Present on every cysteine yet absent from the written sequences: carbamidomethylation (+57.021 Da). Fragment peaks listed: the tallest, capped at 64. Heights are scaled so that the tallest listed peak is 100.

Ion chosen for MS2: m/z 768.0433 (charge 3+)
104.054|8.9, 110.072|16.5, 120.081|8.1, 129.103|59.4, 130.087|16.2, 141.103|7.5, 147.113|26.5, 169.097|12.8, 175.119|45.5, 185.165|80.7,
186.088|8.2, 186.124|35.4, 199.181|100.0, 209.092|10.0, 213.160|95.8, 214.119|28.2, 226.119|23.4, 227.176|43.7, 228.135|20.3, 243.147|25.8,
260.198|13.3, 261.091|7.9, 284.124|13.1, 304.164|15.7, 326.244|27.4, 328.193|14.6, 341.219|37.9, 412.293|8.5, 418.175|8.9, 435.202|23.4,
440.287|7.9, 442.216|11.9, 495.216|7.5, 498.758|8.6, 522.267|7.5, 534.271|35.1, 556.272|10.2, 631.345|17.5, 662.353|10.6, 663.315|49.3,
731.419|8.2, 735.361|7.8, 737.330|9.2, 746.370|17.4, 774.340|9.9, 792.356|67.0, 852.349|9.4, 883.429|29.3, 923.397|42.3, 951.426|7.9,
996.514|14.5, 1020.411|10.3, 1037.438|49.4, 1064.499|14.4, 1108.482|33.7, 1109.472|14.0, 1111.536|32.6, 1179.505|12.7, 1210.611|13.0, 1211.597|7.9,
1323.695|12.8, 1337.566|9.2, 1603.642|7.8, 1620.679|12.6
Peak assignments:
  175.12 y1 +R
  304.16 y2 +E
  435.20 y3 +M
  534.27 y4 +V
  663.32 y5 +E
  792.36 y6 +E
  923.40 y7 +M
  1037.44 y8 +N
  1108.48 y9 +A
  1179.51 y10 +A
  227.18 b2 +IL
  341.22 b3 +N
  440.29 b4 +V
  1064.50 b20^2
  418.18 y3-17
  774.34 y6-18
  1020.41 y8-17
  199.18 a2
  412.29 a4
  141.10 internal PA-28
  169.10 internal PA
  186.09 internal AN
  186.12 internal NV-28
  214.12 internal NV
  228.14 internal LN
  243.15 internal NK
  261.09 internal ME
  284.12 internal PAD
  104.05 imm. M
Plausible peptides: {"ILNVNKPADGTAANMEEVMER": "firm, 99%"}
Modified residues: none | Precursor mass error: -0.5 ppm | Explained intensity: 54% | Bond coverage: 13 of 20 | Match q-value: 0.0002 | Protein: Mitochondrial import inner membrane translocase subunit tim16 (un-4, Q7S6S4) | Organism: Neurospora crassa | Observed mass: 2301.108 Da | Residues the ladder does not order: N5-T11

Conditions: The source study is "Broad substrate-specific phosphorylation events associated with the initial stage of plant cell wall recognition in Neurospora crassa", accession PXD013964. Species sampled: Neurospora crassa. Experimental condition: strain: FGSC 2489; genotype: wild type; medium: Vogel's salts, pre-grown on 2% sucrose; treatment: cellobiose; dose: 0.5%; time: 2 minute. The proteins underwent trypsin digestion. Acquired on Q Exactive.